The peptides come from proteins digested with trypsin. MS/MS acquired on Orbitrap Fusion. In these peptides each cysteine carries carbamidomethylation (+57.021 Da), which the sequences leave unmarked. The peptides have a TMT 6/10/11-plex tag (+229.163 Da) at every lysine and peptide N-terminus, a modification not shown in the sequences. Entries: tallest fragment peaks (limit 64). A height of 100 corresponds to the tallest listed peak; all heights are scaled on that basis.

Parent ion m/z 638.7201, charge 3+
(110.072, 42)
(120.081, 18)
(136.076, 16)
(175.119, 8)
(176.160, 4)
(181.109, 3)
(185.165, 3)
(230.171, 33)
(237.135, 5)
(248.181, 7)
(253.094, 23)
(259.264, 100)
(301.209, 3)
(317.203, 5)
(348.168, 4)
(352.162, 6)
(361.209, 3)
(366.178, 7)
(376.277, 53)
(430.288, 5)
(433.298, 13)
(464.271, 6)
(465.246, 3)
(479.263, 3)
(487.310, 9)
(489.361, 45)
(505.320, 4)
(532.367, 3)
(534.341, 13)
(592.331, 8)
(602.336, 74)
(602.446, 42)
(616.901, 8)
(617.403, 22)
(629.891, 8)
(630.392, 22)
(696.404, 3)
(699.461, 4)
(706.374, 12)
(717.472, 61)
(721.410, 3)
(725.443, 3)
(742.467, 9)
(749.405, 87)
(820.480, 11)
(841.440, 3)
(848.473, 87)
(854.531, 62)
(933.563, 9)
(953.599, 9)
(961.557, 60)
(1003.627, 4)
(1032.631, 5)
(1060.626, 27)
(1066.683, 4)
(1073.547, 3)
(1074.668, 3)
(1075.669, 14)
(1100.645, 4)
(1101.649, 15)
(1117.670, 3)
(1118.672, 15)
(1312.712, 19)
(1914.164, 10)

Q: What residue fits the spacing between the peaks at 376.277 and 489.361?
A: Here the gap is 113.084, a match for leucine or isoleucine (L/I) with its residue mass of 113.084.

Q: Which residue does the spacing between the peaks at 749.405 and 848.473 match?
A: The spacing of 99.068 matches valine (V), whose residue mass is 99.068.

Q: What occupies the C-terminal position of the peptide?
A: K (lysine).

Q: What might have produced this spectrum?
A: SLGN(+0.98)FVLVHDIIK (confidence 99%)

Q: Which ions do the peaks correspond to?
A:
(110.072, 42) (imm(H))
(120.081, 18) (imm(F))
(136.076, 16) (unknown)
(175.119, 8) (unknown)
(176.160, 4) (unknown)
(181.109, 3) (unknown)
(185.165, 3) (unknown)
(230.171, 33) (cleaved tag)
(237.135, 5) (internal VH)
(248.181, 7) (unknown)
(253.094, 23) (internal HD)
(259.264, 100) (unknown)
(301.209, 3) (unknown)
(317.203, 5) (b1)
(348.168, 4) (unknown)
(352.162, 6) (internal VHD)
(361.209, 3) (unknown)
(366.178, 7) (internal HDI)
(376.277, 53) (y1)
(430.288, 5) (b2)
(433.298, 13) (unknown)
(464.271, 6) (unknown)
(465.246, 3) (internal LVHD)
(479.263, 3) (internal HDII)
(487.310, 9) (b3)
(489.361, 45) (y2)
(505.320, 4) (unknown)
(532.367, 3) (unknown)
(534.341, 13) (unknown)
(592.331, 8) (unknown)
(602.336, 74) (b4)
(602.446, 42) (y3)
(616.901, 8) (unknown)
(617.403, 22) (unknown)
(629.891, 8) (unknown)
(630.392, 22) (unknown)
(696.404, 3) (unknown)
(699.461, 4) (y4-H2O)
(706.374, 12) (unknown)
(717.472, 61) (y4)
(721.410, 3) (a5)
(725.443, 3) (unknown)
(742.467, 9) (unknown)
(749.405, 87) (b5)
(820.480, 11) (a6)
(841.440, 3) (unknown)
(848.473, 87) (b6)
(854.531, 62) (y5)
(933.563, 9) (a7)
(953.599, 9) (y6)
(961.557, 60) (b7)
(1003.627, 4) (unknown)
(1032.631, 5) (a8)
(1060.626, 27) (b8)
(1066.683, 4) (y7)
(1073.547, 3) (unknown)
(1074.668, 3) (unknown)
(1075.669, 14) (unknown)
(1100.645, 4) (unknown)
(1101.649, 15) (unknown)
(1117.670, 3) (unknown)
(1118.672, 15) (unknown)
(1312.712, 19) (b10)
(1914.164, 10) (unknown)

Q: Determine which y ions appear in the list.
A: y1, y2, y3, y4, y5, y6 and y7.

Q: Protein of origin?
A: Cysteine--tRNA ligase (cysS, Q06752), residues 270 to 282.